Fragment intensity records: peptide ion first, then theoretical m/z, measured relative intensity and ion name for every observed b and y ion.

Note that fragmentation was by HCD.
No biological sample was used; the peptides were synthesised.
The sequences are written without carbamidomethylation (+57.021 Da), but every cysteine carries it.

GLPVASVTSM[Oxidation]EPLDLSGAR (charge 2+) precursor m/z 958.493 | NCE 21
(175.119,4) "y1+"
(246.156,2) "y2+"
(268.166,14) "b3+"
(303.178,8) "y3+"
(367.234,6) "b4+"
(390.210,13) "y4+"
(438.271,17) "b5+"
(503.294,8) "y5+"
(525.303,9) "b6+"
(618.321,5) "y6+"
(624.372,14) "b7+"
(725.419,10) "b8+"
(739.861,1) "y14++"
(775.380,6) "y15++"
(812.451,4) "b9+"
(828.457,27) "y8+"
(873.441,100) "y17++"
(957.500,17) "y9+"
(1088.529,14) "b11+"
(1104.535,10) "y10+"
(1191.567,21) "y11+"
(1292.615,43) "y12+"
(1298.666,3) "b13+"
(1391.683,9) "y13+"
(1413.693,3) "b14+"
(1478.716,18) "y14+"
(1526.777,5) "b15+"
(1549.753,8) "y15+"
(1613.809,2) "b16+"
(1741.868,2) "b18+"

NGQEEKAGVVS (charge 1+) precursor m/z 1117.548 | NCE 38
(172.072,31) "b2+"
(300.130,100) "b3+"
(429.173,47) "b4+"
(558.215,14) "b5+"
(560.340,21) "y6+"
(686.310,9) "b6+"
(757.348,38) "b7+"
(814.369,24) "b8+"
(913.437,9) "b9+"

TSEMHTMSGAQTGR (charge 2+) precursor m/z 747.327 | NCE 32
(175.119,5) "y1+"
(189.087,5) "b2+"
(232.140,3) "y2+"
(318.130,20) "b3+"
(333.188,5) "y3+"
(461.247,3) "y4+"
(523.246,36) "y10++"
(532.284,3) "y5+"
(586.229,22) "b5+"
(588.766,14) "y11++"
(589.305,19) "y6+"
(653.287,6) "y12++"
(676.337,38) "y7+"
(687.277,16) "b6+"
(696.803,9) "y13++"
(807.378,61) "y8+"
(818.317,5) "b7+"
(905.349,3) "b8+"
(908.425,100) "y9+"
(1045.484,45) "y10+"
(1176.525,8) "y11+"

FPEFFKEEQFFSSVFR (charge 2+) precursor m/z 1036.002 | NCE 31
(175.119,18) "y1+"
(245.128,37) "b2+"
(322.187,17) "y2+"
(374.171,83) "b3+"
(421.256,6) "y3+"
(508.288,7) "y4+"
(521.239,47) "b4+"
(595.320,30) "y5+"
(668.308,26) "b5+"
(702.351,27) "y11++"
(742.388,31) "y6+"
(775.886,24) "y12++"
(796.403,26) "b6+"
(849.420,44) "y13++"
(889.457,36) "y7+"
(913.941,18) "y14++"
(925.445,22) "b7+"
(962.467,79) "y15++"
(1017.515,41) "y8+"
(1054.488,16) "b8+"
(1146.558,63) "y9+"
(1182.547,9) "b9+"
(1275.600,100) "y10+"
(1403.695,65) "y11+"
(1550.764,44) "y12+"
(1697.832,6) "y13+"
(1826.875,6) "y14+"

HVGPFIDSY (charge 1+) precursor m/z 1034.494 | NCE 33
(182.081,5) "y1+"
(237.135,100) "b2+"
(269.113,21) "y2+"
(294.156,25) "b3+"
(384.140,6) "y3+"
(497.224,11) "y4+"
(538.277,33) "b5+"
(644.293,2) "y5+"
(651.361,34) "b6+"
(741.345,28) "y6+"
(766.388,35) "b7+"
(798.367,33) "y7+"
(853.420,8) "b8+"
(897.435,7) "y8+"

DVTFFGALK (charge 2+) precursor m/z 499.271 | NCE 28
(147.113,9) "y1+"
(215.103,34) "b2+"
(260.197,8) "y2+"
(316.150,8) "b3+"
(331.234,3) "y3+"
(341.700,1) "y6++"
(388.255,16) "y4+"
(392.224,8) "y7++"
(535.324,41) "y5+"
(682.392,37) "y6+"
(783.440,100) "y7+"

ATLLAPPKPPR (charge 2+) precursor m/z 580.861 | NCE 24
(173.092,2) "b2+"
(175.119,2) "y1+"
(286.176,10) "b3+"
(346.216,29) "y6++"
(369.224,9) "y3+"
(381.735,12) "y7++"
(399.260,17) "b4+"
(438.277,10) "y8++"
(470.297,21) "b5+"
(494.819,14) "y9++"
(545.343,3) "y10++"
(567.350,1) "b6+"
(594.372,6) "y5+"
(691.425,100) "y6+"
(762.462,25) "y7+"
(875.546,8) "y8+"
(988.630,2) "y9+"

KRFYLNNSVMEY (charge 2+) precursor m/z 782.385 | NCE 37
(182.081,100) "y1+"
(285.203,25) "b2+"
(432.272,12) "b3+"
(468.756,16) "b7++"
(512.272,32) "b8++"
(595.335,33) "b4+"
(708.419,46) "b5+"
(822.462,72) "b6+"
(936.505,49) "b7+"
(1023.537,79) "b8+"
(1122.605,51) "b9+"
(1253.646,18) "b10+"